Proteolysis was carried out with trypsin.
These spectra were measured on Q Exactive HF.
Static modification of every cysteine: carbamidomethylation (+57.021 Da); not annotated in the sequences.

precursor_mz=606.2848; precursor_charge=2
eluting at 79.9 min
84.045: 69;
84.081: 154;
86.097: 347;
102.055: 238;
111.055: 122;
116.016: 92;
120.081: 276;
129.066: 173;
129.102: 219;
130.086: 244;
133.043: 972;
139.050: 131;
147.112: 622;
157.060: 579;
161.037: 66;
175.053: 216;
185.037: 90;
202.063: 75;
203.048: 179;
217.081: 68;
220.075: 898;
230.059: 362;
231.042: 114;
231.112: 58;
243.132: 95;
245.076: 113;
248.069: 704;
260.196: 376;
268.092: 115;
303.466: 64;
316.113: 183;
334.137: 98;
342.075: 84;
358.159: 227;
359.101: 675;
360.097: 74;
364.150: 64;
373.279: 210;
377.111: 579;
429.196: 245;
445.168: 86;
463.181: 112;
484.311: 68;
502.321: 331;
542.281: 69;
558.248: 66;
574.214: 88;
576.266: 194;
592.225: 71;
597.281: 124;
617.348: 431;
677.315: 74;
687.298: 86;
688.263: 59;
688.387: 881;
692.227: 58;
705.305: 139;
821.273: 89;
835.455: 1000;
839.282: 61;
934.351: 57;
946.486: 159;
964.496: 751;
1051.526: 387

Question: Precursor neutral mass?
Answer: 1210.555 Da, obtained as 2 × (m/z − 1.00728).

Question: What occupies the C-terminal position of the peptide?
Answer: Lysine (K)

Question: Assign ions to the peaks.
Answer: 147.112 = y1; 260.196 = y2; 373.279 = y3; 502.321 = y4; 617.348 = y5; 688.387 = y6; 835.455 = y7; 964.496 = y8; 1051.526 = y9; 248.069 = b2; 377.111 = b3; 839.282 = b7; 129.102 = y1-H2O; 130.086 = y1-NH3; 484.311 = y4-H2O; 946.486 = y8-H2O; 230.059 = b2-H2O; 359.101 = b3-H2O; 692.227 = b6-H2O; 821.273 = b7-H2O; 934.351 = b8-H2O; 133.043 = a1; 220.075 = a2; 597.281 = parent-H2O^2; 217.081 = internal SE; 243.132 = internal EL; 245.076 = internal DE; 316.113 = internal ADE; 334.137 = internal FAD; 358.159 = internal DEL; 364.150 = internal SEF; 429.196 = internal ADEL; 463.181 = internal EFAD; 84.045 = E-H2O immonium; 84.081 = K-NH3 immonium; 86.097 = L/I immonium; 102.055 = E immonium; 120.081 = F immonium

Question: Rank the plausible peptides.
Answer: {"CSEFADELIK": "99%"}

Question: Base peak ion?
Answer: Peak at m/z 835.455, assigned y7: the last 7 residues (FADELIK), charge 1+.

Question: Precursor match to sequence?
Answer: theoretical_mz=606.2843; error=+0.9 ppm.

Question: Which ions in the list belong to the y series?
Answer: y1, y2, y3, y4, y5, y6, y7, y8 and y9.